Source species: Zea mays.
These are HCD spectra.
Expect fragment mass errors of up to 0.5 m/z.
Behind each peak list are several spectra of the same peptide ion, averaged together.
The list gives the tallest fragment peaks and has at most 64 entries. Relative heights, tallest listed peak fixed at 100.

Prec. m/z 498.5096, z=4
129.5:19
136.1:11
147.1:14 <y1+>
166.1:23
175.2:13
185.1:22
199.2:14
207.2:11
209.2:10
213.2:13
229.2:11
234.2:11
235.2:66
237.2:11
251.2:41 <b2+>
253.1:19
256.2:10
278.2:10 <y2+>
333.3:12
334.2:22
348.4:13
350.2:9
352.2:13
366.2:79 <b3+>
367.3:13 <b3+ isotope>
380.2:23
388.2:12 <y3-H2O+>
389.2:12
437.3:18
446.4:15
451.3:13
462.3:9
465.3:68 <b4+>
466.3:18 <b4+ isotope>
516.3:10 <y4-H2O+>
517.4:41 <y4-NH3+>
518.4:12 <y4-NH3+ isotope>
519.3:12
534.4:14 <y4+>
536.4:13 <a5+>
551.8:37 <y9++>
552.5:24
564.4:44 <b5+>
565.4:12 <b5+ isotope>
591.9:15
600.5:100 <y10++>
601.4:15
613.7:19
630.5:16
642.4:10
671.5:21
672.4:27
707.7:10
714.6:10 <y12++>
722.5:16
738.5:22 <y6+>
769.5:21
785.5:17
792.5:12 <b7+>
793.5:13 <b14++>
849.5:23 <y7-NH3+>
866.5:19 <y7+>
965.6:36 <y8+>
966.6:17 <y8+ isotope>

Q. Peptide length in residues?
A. Residue count: 17.

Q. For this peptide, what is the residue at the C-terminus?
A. K = lysine.

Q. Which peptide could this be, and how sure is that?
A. {"IHDVVLDPHVQGFQQMK": "confident, 99%"}